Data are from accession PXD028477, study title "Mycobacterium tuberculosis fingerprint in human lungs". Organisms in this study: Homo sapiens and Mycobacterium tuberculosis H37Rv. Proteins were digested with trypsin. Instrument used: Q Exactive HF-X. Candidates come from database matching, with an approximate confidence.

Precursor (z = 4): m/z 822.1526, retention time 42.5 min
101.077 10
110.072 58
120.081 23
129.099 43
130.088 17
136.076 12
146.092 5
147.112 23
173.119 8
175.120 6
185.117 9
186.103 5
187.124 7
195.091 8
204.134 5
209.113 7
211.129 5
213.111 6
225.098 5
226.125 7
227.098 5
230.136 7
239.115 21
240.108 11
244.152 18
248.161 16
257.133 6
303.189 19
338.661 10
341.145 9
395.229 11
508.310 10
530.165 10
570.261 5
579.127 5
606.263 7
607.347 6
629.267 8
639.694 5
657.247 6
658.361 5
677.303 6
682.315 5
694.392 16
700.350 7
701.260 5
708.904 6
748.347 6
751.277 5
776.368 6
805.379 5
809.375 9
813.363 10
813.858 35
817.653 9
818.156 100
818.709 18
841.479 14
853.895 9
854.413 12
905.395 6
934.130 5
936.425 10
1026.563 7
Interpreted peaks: 147.112 = y1 +K | 248.161 = y2 +T | 395.229 = y3 +F | 508.310 = y4 +L | 841.479 = y7 +FSV | 1026.563 = y9 +GQ | 639.694 = y16(3+) | 934.130 = y24(3+) | 130.088 = y1-17 | 239.115 = b2-18 | 341.145 = b3-17 | 606.263 = b5-17 | 677.303 = b6-17 | 338.661 = b6-18(2+) | 776.368 = b7-17 | 817.653 = precursor-18(4+) | 110.072 = immonium H | 120.081 = immonium F
Proposed peptide: QQTQHAVEGDC[Carbamidomethyl]DIHVLK[Carbamidomethyl]QDGQFSVLFTK
How sure: very low, 15%
Could also be: QQTQHAVEGDC[Carbamidomethyl]DIH[Carbamidomethyl]VLKQDGQFSVLFTK (very low, 15%)
The fragments leave the site open.
Observed mass: 3284.581 Da